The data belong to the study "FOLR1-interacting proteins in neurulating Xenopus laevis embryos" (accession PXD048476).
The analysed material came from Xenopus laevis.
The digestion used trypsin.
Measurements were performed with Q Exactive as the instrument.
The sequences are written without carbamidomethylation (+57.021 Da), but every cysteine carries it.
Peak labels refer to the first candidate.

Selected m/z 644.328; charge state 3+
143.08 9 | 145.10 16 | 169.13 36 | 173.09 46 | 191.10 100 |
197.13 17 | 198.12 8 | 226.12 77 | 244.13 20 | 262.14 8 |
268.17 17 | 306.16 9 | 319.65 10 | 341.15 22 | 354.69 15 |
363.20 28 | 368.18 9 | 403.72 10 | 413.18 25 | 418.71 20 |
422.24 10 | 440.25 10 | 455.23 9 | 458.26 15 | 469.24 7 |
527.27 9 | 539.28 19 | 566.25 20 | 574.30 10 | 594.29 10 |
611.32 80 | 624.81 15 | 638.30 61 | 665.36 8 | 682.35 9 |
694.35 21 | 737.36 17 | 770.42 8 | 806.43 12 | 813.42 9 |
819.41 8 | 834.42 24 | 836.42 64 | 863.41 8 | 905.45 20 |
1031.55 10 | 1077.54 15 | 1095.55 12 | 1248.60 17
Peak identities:
191.10 → y2
262.14 → y3
458.26 → y5
1095.55 → y11
143.08 → b2
611.32 → b6
306.16 → b6^2+
354.69 → b7^2+
836.42 → b8
418.71 → b8^2+
1248.60 → b12
624.81 → b12^2+
737.36 → b14^2+
173.09 → y2-18
244.13 → y3-18
440.25 → y5-18
665.36 → y7-18
1031.55 → y11-64
1077.54 → y11-18
594.29 → b6-17
819.41 → b8-17
169.13 → int PV-28
197.13 → int PV
198.12 → int QP-28
226.12 → int QP
268.17 → int PVA
341.15 → int PDQ
413.18 → int PPAM(ox)
422.24 → int PQPV
469.24 → int KPDQ
566.25 → int PDQPQ
638.30 → int PQPPAM(ox)
Sequence: AAKPDQPQPPAM(ox)PQPVATA (90%)
Modifications: oxidation on M12
Elemental formula: C84H135N23O27S
Calculated monoisotopic mass: 1929.9618 Da
Matched intensity: 78%
Cleavages seen: 8 of 18
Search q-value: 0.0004
From protein: Small ribosomal subunit protein uS3A (rps3-a, P02350)
Position in protein: 228-246
Measured neutral mass: 1929.962 Da
Order not fixed by the main ion series: K3-Q6, P9-M12, P13-Q14, P15-V16, T18-A19